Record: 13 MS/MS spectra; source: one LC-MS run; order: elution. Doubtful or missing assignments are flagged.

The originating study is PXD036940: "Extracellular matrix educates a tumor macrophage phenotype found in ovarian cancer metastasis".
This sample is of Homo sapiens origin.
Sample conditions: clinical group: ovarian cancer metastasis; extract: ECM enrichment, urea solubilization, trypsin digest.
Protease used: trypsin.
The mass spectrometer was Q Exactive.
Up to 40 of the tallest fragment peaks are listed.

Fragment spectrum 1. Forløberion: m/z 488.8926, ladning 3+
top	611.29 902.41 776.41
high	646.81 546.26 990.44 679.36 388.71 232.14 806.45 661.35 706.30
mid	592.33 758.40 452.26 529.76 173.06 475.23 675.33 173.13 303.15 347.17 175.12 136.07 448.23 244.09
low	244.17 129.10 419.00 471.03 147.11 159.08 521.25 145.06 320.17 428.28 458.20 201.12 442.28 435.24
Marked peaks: y1+ 175.12 | y2+ 232.14 | y3+ 347.17 | y4+ 475.23 | y5+ 546.26 | y6+ 706.30 | y8+ 902.41 | y9++ 529.76 | y10++ 611.29 | y11++ 646.81 | y12++ 675.33 | b2+ 173.06 | b3+ 244.09 | b9+ 990.44 | y4-NH3+ 458.20 | y9-NH3++ 521.25 | a2+ 145.06 | internal-YR 320.17 | internal-GAYR 448.23 | Imm-Y 136.07
Assignment: DGAYRPVC(+57.02)AQDGR
Est. probability: 0.99

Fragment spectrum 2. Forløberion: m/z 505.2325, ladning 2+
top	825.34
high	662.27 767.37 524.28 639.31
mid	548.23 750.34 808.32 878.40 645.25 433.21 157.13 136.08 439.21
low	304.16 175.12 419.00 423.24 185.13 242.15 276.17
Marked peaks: y1+ 175.12 | y2+ 304.16 | y3+ 433.21 | y4+ 548.23 | y5+ 662.27 | y6+ 825.34 | b2+ 185.13 | y5-NH3+ 645.25 | y6-NH3+ 808.32 | a2+ 157.13 | Imm-Y 136.08
Assignment: ALYNDEER
Est. probability: 0.99

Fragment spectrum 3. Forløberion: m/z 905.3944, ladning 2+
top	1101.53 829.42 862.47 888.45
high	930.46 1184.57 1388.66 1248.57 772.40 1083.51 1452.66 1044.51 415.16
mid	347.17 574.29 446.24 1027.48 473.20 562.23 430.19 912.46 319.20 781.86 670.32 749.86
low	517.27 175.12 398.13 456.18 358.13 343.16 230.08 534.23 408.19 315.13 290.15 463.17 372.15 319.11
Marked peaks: y1+ 175.12 | y2+ 290.15 | y3+ 347.17 | y4+ 446.24 | y5+ 517.27 | y6+ 574.29 | y8+ 772.40 | y9+ 829.42 | y10+ 930.46 | y11+ 1044.51 | y12+ 1101.53 | y13+ 1248.57 | y15+ 1452.66 | b2+ 230.08 | b3+ 358.13 | b4+ 415.16 | b5+ 562.23 | y10-H2O+ 912.46 | y11-NH3+ 1027.48 | y12-H2O+ 1083.51 | y13-CH4SO+ 1184.57 | y15-CH4SO+ 1388.66 | y16-H2O++ 781.86 | b4-NH3+ 398.13 | a5+ 534.23 | internal-EQG 315.13 | internal-M(+15.99)GN 319.11 | internal-AVGD 343.16
Assignment: (+43.01)-GEQGFM(+15.99)GNTGPTGAVGDR
Est. probability: 0.80

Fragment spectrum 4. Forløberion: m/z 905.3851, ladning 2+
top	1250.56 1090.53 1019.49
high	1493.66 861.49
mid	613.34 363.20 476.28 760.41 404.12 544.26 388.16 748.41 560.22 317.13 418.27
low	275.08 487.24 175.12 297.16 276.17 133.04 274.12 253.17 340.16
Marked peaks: y1+ 175.12 | y2+ 276.17 | y3+ 363.20 | y4+ 476.28 | y5+ 613.34 | y6+ 760.41 | y9+ 1019.49 | y10+ 1090.53 | y11+ 1250.56 | y13+ 1493.66 | b2+ 317.13 | b4+ 560.22 | internal-C(+57.02)N 275.08 | internal-C(+57.02)NE 404.12 | Imm-C(cam) 133.04
Assignment: (+43.01)-LC(+57.02)NEC(+57.02)ADGSFHLSTR
Est. probability: 0.75

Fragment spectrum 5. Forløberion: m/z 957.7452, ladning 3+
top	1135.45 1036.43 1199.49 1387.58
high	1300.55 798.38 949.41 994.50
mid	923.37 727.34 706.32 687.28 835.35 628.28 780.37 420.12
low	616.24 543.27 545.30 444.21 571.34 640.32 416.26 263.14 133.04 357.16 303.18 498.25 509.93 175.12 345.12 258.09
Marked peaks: y1+ 175.12 | y2+ 303.18 | y3+ 416.26 | y4+ 545.30 | y7+ 949.41 | y8+ 1036.43 | y9+ 1199.49 | y10+ 1300.55 | y11+ 1387.58 | b3+ 345.12 | b6+ 628.28 | b7+ 727.34 | b8+ 798.38 | b10+ 994.50 | b8-H2O+ 780.37 | internal-PC(+57.02) 258.09 | internal-PVC(+57.02) 357.16 | internal-C(+57.02)GSD 420.12 | internal-PVC(+57.02)GSD 616.24 | internal-PC(+57.02)PSVV 640.32 | Imm-C(cam) 133.04
Assignment: SPC(+57.02)PSVVAPVC(+57.02)GSDASTYSN(+0.98)EC(+57.02)ELQR
Est. probability: 0.60

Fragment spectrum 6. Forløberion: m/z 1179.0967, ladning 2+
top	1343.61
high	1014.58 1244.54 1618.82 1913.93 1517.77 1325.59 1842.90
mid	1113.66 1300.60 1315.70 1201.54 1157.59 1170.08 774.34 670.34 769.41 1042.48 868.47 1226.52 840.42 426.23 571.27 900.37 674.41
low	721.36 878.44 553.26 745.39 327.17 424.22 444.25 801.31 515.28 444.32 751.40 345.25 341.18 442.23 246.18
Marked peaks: y2+ 246.18 | y3+ 345.25 | y4+ 444.32 | y6+ 674.41 | y10+ 1014.58 | y11+ 1113.66 | y13+ 1315.70 | y15+ 1517.77 | y16+ 1618.82 | y17++ 878.44 | y18+ 1842.90 | b4+ 444.25 | b5+ 515.28 | b8+ 840.42 | b10+ 1042.48 | b12+ 1244.54 | b13+ 1343.61 | b3-H2O+ 327.17 | b4-H2O+ 426.23 | b7-H2O+ 721.36 | b12-H2O+ 1226.52 | b13-H2O+ 1325.59 | p-H2O++ 1170.08 | internal-VPSG 341.18 | internal-PSGVT 442.23 | internal-PSGVTE 571.27
Assignment: (+43.01)-VTTVASHTSDSDVPSGVTEVVVK
Est. probability: 0.75

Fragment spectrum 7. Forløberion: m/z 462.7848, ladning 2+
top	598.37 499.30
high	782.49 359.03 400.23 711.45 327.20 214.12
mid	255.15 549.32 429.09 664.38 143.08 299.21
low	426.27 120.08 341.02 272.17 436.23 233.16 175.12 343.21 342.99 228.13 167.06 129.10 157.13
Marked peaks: y1+ 175.12 | y2+ 272.17 | y3+ 343.21 | y4+ 400.23 | y5+ 499.30 | y6+ 598.37 | y7+ 711.45 | y8+ 782.49 | b1+ 143.08 | b2+ 214.12 | b3+ 327.20 | b4+ 426.27 | y2-NH3+ 255.15 | a3+ 299.21 | internal-VGA 228.13
Assignment: (+43.01)-VAIVVGAPR
Est. probability: 0.85

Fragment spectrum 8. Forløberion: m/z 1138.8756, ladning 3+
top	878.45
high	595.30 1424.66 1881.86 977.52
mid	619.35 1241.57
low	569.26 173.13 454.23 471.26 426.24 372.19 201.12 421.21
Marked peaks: y5+ 595.30 | y8+ 878.45 | y9+ 977.52 | y13+ 1424.66 | y17+ 1881.86 | y23++ 1241.57 | b2+ 201.12 | b4+ 372.19 | b5+ 471.26 | b5-NH3+ 454.23 | b6-NH3+ 569.26 | a2+ 173.13
Assignment: SLGNVN(+0.98)FTVSAEALESQELC(+57.02)GTEVPSVPEHGR
Est. probability: 0.85

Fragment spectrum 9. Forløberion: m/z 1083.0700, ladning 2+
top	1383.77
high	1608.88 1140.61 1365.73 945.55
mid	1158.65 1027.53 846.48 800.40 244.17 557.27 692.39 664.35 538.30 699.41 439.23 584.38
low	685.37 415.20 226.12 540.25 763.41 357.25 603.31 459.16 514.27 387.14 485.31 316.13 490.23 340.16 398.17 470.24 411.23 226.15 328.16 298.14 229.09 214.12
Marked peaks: y2+ 244.17 | y3+ 357.25 | y4+ 485.31 | y5+ 584.38 | y6+ 699.41 | y7+ 846.48 | y8+ 945.55 | y10+ 1158.65 | y12+ 1383.77 | y12++ 692.39 | y14+ 1608.88 | b4+ 470.24 | b5+ 557.27 | y2-H2O+ 226.15 | b5-NH3+ 540.25 | internal-VN 214.12 | internal-PQ 226.12 | internal-NN 229.09 | internal-NNS 316.13 | internal-VNN 328.16 | internal-PQN 340.16 | internal-VNNS 415.20 | internal-PQNV 439.23 | internal-FDVQ 490.23 | internal-PQNVV 538.30 | internal-PQPQNV 664.35 | internal-PQNVVF 685.37
Assignment: (+43.01)-VVNNSPQPQNVVFDVQIPK
Est. probability: 0.80

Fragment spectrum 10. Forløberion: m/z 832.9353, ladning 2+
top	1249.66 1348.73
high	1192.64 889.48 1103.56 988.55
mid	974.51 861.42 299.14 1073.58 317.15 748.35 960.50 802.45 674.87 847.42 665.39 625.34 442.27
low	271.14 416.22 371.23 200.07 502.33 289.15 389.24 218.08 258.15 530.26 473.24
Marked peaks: y3+ 389.24 | y4+ 502.33 | y5+ 665.39 | y6+ 802.45 | y7+ 889.48 | y8+ 988.55 | y10+ 1192.64 | y11+ 1249.66 | y11++ 625.34 | y12+ 1348.73 | y12++ 674.87 | b2+ 218.08 | b3+ 317.15 | b4+ 416.22 | b5+ 473.24 | b6+ 530.26 | y2-H2O+ 258.15 | y3-H2O+ 371.23 | b2-H2O+ 200.07 | b3-H2O+ 299.14 | a3+ 289.15
Assignment: (+43.01)-SSVVGGFVSHYLLEK
Est. probability: 0.85

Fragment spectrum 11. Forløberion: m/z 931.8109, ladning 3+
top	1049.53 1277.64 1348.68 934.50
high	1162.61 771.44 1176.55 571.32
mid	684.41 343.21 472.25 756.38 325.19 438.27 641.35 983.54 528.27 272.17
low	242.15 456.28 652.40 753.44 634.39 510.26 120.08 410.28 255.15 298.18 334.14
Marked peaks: y2+ 272.17 | y3+ 343.21 | y4+ 472.25 | y5+ 571.32 | y6+ 684.41 | y7+ 771.44 | y8+ 934.50 | y9+ 1049.53 | y10+ 1162.61 | y11+ 1277.64 | y12+ 1348.68 | b2+ 242.15 | b4+ 456.28 | b6+ 652.40 | b9+ 983.54 | y2-NH3+ 255.15 | b3-H2O+ 325.19 | b4-H2O+ 438.27 | b6-H2O+ 634.39 | internal-PVT 298.18 | internal-FAD 334.14 | internal-PVTTE 528.27 | internal-PVTTEI 641.35 | Imm-F 120.08
Assignment: LQTLPVTTEIDSFADIDYSLVEAPR
Est. probability: 0.99

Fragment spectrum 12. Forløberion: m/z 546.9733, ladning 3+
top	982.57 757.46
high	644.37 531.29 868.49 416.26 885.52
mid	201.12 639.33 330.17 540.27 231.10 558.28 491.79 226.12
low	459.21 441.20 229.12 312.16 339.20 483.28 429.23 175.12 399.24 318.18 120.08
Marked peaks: y1+ 175.12 | y3+ 416.26 | y4+ 531.29 | y5+ 644.37 | y6+ 757.46 | y7+ 885.52 | y8+ 982.57 | y8++ 491.79 | b2+ 229.12 | b3+ 330.17 | b4+ 459.21 | b5+ 558.28 | y3-NH3+ 399.24 | y7-NH3+ 868.49 | y8-NH3++ 483.28 | b3-H2O+ 312.16 | b4-H2O+ 441.20 | b5-H2O+ 540.27 | b6-H2O+ 639.33 | a2+ 201.12 | internal-PQ 226.12 | internal-TE 231.10 | internal-PQL 339.20 | internal-TEVV 429.23
Assignment: N(+0.98)LTEVVPQLLDQLR
Est. probability: 0.98

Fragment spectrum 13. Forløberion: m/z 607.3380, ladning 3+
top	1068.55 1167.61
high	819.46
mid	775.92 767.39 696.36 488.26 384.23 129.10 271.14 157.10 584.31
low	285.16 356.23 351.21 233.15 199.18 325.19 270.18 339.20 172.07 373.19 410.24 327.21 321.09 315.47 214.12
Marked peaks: y3+ 351.21 | y4+ 488.26 | y6+ 696.36 | y9+ 1068.55 | y10+ 1167.61 | y10++ 584.31 | y14++ 775.92 | b1+ 157.10 | b2+ 270.18 | b3+ 327.21 | a1+ 129.10 | internal-GN 172.07 | internal-NV 214.12 | internal-GNV 271.14 | internal-LGN 285.16 | internal-LVC(+57.02) 373.19 | internal-LGNV 384.23
Assignment: (+43.01)-LLGNVLVC(+57.02)VLAHHFGK
Est. probability: 0.85